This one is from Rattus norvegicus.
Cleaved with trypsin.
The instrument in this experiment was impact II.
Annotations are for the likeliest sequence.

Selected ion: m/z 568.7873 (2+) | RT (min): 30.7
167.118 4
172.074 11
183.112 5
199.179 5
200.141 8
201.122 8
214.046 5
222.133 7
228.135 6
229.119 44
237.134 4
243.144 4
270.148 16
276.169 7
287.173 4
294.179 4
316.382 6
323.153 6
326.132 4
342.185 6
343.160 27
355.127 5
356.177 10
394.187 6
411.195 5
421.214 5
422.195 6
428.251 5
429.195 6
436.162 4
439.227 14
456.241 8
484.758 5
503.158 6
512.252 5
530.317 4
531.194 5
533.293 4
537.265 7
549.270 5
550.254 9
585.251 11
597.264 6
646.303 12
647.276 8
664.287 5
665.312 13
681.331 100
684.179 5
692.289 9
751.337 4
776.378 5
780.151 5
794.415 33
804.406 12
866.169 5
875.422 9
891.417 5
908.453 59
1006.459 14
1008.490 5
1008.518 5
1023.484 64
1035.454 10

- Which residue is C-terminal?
  R, arginine.

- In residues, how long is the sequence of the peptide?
  Its length is 9 residues.

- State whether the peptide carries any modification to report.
  No, none.

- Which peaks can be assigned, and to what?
  276.17 = y2 +TR, 439.23 = y3 +Y, 681.33 = y5 +NQ, 794.42 = y6 +L, 908.45 = y7 +N, 1023.48 = y8 +D, 512.25 = y8²⁺, 229.12 = b2 +ID, 343.16 = b3 +N, 456.24 = b4 +L, 421.21 = y3-H2O, 549.27 = y4-H2O, 550.25 = y4-NH3, 891.42 = y7-NH3, 1006.46 = y8-NH3, 326.13 = b3-NH3, 201.12 = a2, 428.25 = a4, 200.14 = internal-NL-CO, 228.14 = internal-NL

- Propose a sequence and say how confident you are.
  1) IDNLNQYTR (0.99)